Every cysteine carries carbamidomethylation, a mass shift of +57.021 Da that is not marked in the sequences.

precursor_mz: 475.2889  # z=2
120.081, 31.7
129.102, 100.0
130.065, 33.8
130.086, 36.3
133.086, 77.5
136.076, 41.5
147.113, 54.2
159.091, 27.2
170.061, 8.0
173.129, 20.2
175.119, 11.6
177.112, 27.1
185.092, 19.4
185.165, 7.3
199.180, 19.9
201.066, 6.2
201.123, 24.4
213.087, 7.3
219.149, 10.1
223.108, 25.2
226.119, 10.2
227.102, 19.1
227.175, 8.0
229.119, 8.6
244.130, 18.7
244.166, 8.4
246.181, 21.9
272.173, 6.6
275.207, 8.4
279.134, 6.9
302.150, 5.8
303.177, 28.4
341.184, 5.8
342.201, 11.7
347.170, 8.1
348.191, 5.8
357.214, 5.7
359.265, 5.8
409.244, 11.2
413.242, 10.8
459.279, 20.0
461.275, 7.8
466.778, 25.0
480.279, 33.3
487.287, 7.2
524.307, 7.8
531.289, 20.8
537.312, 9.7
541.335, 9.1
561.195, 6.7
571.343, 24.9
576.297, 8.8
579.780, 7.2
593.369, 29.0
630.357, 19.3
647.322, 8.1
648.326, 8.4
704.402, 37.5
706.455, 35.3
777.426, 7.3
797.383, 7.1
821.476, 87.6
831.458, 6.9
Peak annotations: {"147.113": "y1", "246.181": "y2", "409.244": "y3", "480.279": "y4", "593.369": "y5", "706.455": "y6", "821.476": "y7", "244.130": "b2", "357.214": "b3", "541.335": "b5", "704.402": "b6", "129.102": "y1-H2O", "130.086": "y1-NH3", "226.119": "b2-H2O", "227.102": "b2-NH3", "524.307": "b5-NH3", "466.778": "p-NH3(2+)", "342.201": "internal-DII", "348.191": "internal-IAY", "413.242": "internal-DIIA", "461.275": "internal-IIAY", "136.076": "imm(Y)"}
Proposed peptide: KDIIAYVK (very strong, 99%)
Molecular formula: C45H76N10O12
Theoretical neutral mass: 948.5644 Da
Matched intensity: 50%

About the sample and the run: The digest was prepared with trypsin. The peptide ions were fragmented by HCD; the mass spectrometer was Q Exactive.